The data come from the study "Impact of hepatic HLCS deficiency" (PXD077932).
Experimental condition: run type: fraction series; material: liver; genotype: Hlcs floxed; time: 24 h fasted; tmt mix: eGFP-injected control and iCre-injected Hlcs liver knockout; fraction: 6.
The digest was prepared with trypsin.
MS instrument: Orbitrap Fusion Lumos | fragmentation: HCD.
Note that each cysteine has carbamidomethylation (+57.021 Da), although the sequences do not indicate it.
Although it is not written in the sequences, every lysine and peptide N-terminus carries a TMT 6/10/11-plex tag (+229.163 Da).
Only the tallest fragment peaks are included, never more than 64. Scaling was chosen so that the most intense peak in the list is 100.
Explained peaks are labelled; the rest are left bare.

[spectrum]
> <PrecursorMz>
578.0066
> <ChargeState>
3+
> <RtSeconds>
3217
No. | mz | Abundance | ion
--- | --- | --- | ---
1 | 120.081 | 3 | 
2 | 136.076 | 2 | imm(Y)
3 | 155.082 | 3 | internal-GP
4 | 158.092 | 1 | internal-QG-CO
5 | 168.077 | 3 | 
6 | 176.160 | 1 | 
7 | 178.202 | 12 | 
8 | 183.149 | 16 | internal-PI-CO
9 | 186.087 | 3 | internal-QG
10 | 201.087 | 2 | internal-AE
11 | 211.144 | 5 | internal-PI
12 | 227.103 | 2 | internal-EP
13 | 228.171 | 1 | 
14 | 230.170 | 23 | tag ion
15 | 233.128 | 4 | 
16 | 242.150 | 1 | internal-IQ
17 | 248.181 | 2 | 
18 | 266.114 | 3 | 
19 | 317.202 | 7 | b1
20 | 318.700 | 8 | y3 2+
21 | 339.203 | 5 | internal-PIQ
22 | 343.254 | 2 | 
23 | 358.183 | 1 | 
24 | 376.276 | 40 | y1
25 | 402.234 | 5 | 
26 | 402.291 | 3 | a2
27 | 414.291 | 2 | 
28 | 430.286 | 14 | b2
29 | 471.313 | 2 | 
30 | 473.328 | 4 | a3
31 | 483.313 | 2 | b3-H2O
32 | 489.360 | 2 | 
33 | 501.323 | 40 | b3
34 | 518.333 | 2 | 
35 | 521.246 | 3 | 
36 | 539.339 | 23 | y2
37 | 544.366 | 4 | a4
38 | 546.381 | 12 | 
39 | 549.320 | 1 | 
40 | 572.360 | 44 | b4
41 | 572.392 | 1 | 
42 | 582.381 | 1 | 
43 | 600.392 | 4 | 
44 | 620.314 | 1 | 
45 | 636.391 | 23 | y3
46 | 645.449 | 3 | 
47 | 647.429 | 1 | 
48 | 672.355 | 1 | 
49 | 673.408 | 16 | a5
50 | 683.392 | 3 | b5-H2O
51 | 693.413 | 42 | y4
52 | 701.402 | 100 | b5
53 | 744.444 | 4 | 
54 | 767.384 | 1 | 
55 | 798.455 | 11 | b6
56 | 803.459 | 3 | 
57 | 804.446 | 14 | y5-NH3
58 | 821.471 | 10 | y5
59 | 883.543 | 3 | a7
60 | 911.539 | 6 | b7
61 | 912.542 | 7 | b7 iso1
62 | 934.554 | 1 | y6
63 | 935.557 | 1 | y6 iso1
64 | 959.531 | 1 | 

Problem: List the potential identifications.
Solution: SLAAEPIQGPYK (confident)

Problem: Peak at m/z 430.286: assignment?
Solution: Ion b2 is the peak at m/z 430.286: the first 2 residues (SL), charge 1+.

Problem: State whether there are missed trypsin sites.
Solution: No missed cleavages.

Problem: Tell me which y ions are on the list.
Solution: y1, y2, y3, y4, y5 and y6.

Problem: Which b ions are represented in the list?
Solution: b1, b2, b3, b4, b5, b6 and b7.